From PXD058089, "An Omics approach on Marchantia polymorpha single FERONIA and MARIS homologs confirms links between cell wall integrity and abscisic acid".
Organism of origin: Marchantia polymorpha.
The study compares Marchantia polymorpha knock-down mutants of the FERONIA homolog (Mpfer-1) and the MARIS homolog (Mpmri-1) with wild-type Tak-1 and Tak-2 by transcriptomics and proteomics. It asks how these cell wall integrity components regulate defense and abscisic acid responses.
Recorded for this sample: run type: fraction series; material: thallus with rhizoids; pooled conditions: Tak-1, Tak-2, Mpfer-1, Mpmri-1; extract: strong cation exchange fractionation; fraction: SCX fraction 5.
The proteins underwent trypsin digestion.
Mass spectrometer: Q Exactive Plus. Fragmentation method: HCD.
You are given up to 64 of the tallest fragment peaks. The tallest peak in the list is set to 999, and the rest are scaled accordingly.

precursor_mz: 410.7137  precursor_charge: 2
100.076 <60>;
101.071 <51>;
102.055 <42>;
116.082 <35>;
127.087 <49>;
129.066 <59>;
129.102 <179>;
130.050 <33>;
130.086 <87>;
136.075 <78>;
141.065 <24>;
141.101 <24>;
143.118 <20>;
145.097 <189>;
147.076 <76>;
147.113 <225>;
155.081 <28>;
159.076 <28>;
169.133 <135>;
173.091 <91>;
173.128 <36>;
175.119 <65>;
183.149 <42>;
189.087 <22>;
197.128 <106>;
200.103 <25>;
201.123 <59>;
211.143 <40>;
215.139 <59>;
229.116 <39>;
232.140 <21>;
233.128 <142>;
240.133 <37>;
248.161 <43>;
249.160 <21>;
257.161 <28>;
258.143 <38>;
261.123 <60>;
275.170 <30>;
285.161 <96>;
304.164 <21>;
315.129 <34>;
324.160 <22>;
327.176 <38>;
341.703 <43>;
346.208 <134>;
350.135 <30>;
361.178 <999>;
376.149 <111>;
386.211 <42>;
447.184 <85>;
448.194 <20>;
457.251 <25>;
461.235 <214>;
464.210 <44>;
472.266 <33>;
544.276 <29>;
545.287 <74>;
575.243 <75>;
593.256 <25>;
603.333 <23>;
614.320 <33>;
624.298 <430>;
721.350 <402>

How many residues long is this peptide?
The peptide is 7 residues long.

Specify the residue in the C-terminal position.
K, lysine.

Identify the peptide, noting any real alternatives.
VPYDAQK (99%)

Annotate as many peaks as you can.
| m/z | ion |
|---|---|
| 147.11 | y1 |
| 275.17 | y2 |
| 346.21 | y3 |
| 461.24 | y4 |
| 624.30 | y5 |
| 721.35 | y6 |
| 361.18 | y6++ |
| 197.13 | b2 |
| 129.10 | y1-H2O |
| 130.09 | y1-NH3 |
| 257.16 | y2-H2O |
| 258.14 | y2-NH3 |
| 169.13 | a2 |
| 200.10 | int(AQ) |
| 233.13 | int(PY-CO) |
| 261.12 | int(PY) |
| 315.13 | int(DAQ) |
| 350.14 | int(YDA) |
| 376.15 | int(PYD) |
| 447.18 | int(PYDA) |
| 575.24 | int(PYDAQ) |
| 101.07 | immonium Q |
| 136.08 | immonium Y |

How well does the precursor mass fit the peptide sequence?
Compared with the calculated m/z (410.7136), the error amounts to +0.2 ppm.